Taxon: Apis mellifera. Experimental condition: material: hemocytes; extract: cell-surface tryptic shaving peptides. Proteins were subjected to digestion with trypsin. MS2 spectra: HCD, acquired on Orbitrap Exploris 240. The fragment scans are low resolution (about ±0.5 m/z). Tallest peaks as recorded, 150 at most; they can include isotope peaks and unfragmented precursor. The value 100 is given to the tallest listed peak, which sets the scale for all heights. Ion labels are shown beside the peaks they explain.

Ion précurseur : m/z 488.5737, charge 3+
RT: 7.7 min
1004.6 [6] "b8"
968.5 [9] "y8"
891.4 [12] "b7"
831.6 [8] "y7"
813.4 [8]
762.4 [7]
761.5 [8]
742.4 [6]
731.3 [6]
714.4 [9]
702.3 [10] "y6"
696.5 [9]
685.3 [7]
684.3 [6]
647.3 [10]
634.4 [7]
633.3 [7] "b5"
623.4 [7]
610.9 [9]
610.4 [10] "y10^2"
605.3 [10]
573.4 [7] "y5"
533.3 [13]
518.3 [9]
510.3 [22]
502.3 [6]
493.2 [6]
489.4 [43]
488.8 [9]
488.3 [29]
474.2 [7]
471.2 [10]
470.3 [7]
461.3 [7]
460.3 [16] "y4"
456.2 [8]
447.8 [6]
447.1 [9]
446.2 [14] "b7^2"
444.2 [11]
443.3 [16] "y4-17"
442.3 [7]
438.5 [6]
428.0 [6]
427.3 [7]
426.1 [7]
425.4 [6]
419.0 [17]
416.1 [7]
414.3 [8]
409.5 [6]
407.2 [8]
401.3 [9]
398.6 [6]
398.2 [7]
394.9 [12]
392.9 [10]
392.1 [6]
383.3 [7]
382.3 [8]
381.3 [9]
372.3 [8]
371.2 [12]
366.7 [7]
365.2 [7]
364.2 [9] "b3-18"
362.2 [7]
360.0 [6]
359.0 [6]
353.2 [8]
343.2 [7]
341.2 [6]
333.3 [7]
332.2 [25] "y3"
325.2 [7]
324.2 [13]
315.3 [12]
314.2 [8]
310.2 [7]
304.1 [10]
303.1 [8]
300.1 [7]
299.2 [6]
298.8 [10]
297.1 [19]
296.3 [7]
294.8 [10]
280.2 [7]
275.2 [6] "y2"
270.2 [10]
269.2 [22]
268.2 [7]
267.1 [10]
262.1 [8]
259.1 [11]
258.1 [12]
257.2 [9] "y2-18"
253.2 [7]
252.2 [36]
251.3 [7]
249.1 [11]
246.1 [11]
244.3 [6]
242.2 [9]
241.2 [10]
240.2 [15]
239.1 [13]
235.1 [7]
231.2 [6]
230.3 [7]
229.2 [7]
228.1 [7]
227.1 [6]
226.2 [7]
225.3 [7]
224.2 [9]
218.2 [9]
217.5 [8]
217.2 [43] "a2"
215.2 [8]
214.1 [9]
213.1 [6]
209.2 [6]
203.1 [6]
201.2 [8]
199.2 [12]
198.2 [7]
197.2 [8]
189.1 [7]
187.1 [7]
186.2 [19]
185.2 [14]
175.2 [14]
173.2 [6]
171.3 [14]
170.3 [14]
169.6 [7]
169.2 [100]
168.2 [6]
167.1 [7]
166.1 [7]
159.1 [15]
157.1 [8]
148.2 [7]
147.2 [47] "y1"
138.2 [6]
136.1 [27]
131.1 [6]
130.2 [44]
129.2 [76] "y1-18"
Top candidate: LMHNHEEIQGQK
How sure: very strong
Other possibilities: none
Calculated mass: 1462.6987 Da; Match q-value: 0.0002; Source protein: Nuclear pore membrane glycoprotein 210 (LOC100577501, A0A7M7GF90); Species: Apis mellifera; Observed mass: 1462.699 Da; Residues whose order the peaks leave open: L1-M2, H3-N4